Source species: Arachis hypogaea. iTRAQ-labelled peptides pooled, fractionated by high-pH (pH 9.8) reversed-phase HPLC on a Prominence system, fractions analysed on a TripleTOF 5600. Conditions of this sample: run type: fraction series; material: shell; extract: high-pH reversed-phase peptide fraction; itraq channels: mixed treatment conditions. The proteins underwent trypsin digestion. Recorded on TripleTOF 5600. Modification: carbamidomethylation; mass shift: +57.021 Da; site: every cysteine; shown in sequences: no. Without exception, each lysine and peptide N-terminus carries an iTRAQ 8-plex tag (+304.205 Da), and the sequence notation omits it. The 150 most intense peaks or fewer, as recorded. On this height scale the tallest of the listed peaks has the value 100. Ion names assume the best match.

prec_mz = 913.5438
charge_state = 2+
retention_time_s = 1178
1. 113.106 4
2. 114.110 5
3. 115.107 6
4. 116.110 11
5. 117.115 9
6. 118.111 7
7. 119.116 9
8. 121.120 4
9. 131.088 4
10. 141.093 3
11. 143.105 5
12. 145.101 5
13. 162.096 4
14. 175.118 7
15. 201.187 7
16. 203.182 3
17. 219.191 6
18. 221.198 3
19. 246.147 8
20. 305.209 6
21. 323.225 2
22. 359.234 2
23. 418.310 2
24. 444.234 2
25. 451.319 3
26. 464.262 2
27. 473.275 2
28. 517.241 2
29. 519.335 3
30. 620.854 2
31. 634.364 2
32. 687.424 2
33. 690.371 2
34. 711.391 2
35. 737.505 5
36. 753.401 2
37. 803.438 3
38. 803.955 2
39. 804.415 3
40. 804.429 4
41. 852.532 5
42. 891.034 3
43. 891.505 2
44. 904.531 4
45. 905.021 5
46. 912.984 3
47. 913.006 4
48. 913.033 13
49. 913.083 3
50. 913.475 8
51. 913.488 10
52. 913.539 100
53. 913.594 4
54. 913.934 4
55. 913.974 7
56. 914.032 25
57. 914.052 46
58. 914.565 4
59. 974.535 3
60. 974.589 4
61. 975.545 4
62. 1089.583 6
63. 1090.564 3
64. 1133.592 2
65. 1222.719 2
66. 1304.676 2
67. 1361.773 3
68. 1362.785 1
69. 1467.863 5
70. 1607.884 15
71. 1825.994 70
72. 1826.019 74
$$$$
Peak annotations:
175.118 y1 +R
359.234 y3 +LA
473.275 y4 +N
687.424 y6 +TI
974.535 y8 +TW
1089.583 y9 +D
737.505 b1 +K
852.532 b2 +D
620.854 b5²⁺ +TWT
1467.863 b7 +IN
1222.719 b5-H2O
904.531 p-H2O²⁺
905.021 p-NH3²⁺
913.539 p²⁺
305.209 tag ion
113.106 reporter ion
114.110 reporter ion
115.107 reporter ion
116.110 reporter ion
117.115 reporter ion
118.111 reporter ion
119.116 reporter ion
121.120 reporter ion
Interpretation: KDTWTINLAR
Match probability: 99%
Chemical formula: C68[13C]14H136N22[15N]2O22
Monoisotopic mass: 1825.0671 Da
Share of listed intensity explained: 35%
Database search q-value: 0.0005